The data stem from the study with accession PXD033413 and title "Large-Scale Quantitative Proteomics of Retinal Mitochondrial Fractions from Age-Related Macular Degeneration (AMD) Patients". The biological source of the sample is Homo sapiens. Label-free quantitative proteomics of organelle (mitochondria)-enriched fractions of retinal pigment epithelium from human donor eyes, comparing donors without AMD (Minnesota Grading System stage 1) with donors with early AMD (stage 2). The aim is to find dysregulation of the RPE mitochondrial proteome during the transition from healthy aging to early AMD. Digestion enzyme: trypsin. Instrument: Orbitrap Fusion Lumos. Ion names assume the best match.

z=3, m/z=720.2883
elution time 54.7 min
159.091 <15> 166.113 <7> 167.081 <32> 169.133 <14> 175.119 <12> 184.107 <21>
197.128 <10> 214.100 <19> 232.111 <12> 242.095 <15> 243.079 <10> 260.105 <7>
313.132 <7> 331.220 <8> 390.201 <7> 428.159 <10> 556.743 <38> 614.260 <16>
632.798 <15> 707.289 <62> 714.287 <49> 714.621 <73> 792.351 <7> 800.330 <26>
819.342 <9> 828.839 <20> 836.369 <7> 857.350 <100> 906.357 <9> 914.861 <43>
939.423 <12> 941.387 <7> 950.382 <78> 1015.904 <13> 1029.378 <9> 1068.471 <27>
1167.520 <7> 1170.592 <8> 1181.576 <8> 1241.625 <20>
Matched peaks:
* 175.119 = y_1
* 331.220 = y_2
* 166.113 = y_2++
* 836.369 = y_6
* 556.743 = y_8++
* 614.260 = y_9++
* 707.289 = y_11++
* 800.330 = y_12++
* 828.839 = y_13++
* 857.350 = y_14++
* 914.861 = y_15++
* 950.382 = y_16++
* 1015.904 = y_17++
* 260.105 = b_2
* 819.342 = y_6-NH3
* 906.357 = y_15-NH3++
* 242.095 = b_2-H2O
* 243.079 = b_2-NH3
* 313.132 = b_3-H2O
* 428.159 = b_4-H2O
* 1029.378 = b_10-H2O
* 232.111 = a_2
* 714.287 = precursor-H2O+++
* 714.621 = precursor-NH3+++
* 159.091 = W immonium
Likeliest peptide: QMADGGWGEDFESC(cam)EERR
Confidence: 0.99
PTMs: carbamidomethylation on C14 | Calculated monoisotopic mass: 2157.8480 Da | Precursor error: -2.3 ppm | Intensity explained: 75% | Bond coverage: 12 of 17 | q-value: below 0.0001 | Source protein: Lanosterol synthase (LSS, P48449) | Position in protein: 623-640 | Order not fixed by the main ion series: G8-E9, F11-E12, S13-E16
Likely interfering peptide: SSPVEFEC(cam)INEK (2+), giving y_3 390.201, y_6 792.351, y_7 939.423, y_8 1068.471